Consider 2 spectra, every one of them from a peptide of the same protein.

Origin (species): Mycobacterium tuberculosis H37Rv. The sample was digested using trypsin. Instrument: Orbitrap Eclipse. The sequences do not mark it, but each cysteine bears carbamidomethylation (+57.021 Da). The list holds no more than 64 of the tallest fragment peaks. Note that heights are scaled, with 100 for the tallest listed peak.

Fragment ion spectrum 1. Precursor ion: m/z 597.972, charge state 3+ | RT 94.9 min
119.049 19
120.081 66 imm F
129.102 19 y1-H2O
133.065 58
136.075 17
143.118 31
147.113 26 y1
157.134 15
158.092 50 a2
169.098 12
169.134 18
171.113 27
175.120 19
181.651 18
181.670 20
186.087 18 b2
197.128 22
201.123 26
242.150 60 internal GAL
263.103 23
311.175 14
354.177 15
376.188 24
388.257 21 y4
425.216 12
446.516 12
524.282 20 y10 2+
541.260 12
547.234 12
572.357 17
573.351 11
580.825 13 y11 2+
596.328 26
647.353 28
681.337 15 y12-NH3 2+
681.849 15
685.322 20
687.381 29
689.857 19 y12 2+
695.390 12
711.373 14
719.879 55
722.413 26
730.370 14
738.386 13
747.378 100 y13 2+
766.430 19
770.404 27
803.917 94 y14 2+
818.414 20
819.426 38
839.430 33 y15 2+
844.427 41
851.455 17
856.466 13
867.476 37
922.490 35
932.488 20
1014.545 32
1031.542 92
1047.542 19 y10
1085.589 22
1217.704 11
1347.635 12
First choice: NAIDW(+31.99)LSRPFGDGALK
Certainty: strong

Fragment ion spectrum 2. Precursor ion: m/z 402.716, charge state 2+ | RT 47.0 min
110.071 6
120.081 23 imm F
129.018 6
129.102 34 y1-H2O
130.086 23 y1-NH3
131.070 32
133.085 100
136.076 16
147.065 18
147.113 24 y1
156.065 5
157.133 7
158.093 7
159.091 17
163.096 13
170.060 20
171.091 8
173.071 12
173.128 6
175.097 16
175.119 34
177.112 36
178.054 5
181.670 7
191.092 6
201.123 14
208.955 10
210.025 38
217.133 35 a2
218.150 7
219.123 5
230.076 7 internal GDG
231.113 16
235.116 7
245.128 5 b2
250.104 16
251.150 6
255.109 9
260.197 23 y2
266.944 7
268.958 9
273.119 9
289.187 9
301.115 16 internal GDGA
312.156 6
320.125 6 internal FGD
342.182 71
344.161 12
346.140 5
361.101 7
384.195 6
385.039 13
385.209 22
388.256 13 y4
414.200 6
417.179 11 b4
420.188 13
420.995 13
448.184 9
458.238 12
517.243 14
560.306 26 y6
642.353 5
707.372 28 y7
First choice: PFGDGALK
Certainty: strong

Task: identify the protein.
NADPH-dependent FMN reductase-like domain-containing protein (Rv3054c, P95105).

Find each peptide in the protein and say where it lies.
NAIDWLSRPFGDGALK (96-111), PFGDGALK (104-111).

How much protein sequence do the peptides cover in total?
The protein has 184 residues and they cover 16 of them (9%).